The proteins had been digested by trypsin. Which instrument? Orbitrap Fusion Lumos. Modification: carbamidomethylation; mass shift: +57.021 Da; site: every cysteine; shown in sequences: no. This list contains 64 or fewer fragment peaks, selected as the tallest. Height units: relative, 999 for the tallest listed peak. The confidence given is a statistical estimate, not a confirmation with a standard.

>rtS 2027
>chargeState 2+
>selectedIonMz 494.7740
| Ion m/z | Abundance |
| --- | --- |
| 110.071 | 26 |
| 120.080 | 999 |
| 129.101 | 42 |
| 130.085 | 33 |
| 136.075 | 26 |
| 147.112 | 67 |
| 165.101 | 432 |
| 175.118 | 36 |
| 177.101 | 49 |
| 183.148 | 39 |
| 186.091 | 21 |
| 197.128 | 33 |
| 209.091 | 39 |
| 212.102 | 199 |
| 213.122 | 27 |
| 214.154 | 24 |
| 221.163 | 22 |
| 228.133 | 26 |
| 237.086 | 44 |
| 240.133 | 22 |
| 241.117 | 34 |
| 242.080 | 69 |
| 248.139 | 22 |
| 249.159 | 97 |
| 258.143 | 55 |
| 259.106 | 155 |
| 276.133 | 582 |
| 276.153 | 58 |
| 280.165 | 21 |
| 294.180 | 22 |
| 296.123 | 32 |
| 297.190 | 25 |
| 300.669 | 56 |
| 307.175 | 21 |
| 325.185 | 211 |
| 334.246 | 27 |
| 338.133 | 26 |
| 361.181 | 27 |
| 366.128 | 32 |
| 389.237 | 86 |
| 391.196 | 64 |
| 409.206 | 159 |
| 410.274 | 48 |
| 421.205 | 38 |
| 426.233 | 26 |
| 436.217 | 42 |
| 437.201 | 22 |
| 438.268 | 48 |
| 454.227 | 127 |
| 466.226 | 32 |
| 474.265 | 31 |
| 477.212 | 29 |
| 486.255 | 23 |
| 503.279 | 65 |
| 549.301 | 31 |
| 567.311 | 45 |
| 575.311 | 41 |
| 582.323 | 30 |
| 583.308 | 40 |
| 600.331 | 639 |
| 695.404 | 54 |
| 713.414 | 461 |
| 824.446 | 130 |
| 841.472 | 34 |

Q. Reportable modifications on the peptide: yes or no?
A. The answer is no.

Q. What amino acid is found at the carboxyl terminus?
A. That is lysine (K).

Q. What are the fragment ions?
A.
- 147.112: y1
- 276.153: y2
- 389.237: y3
- 503.279: y4
- 600.331: y5
- 300.669: y5²⁺
- 713.414: y6
- 841.472: y7
- 276.133: b2
- 129.101: y1-H2O
- 130.085: y1-NH3
- 258.143: y2-H2O
- 582.323: y5-H2O
- 583.308: y5-NH3
- 695.404: y6-H2O
- 824.446: y7-NH3
- 259.106: b2-NH3
- 248.139: a2
- 486.255: prec-NH3²⁺
- 212.102: int. PN
- 228.133: int. NL
- 325.185: int. LPN
- 438.268: int. LPNL
- 454.227: int. PNLE
- 120.080: imm F

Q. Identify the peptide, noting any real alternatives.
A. FQLPNLEK (0.99)

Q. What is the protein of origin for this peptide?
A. Thioredoxin-related protein-like protein (Fjoh_2780, A5FG66), residues 137 to 144.

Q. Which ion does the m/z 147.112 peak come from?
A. That's y1 at m/z 147.112, in other words the last residue (K), charge 1+.

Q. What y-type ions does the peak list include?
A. y1, y2, y3, y4, y5, y6 and y7.

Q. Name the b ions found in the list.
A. b2.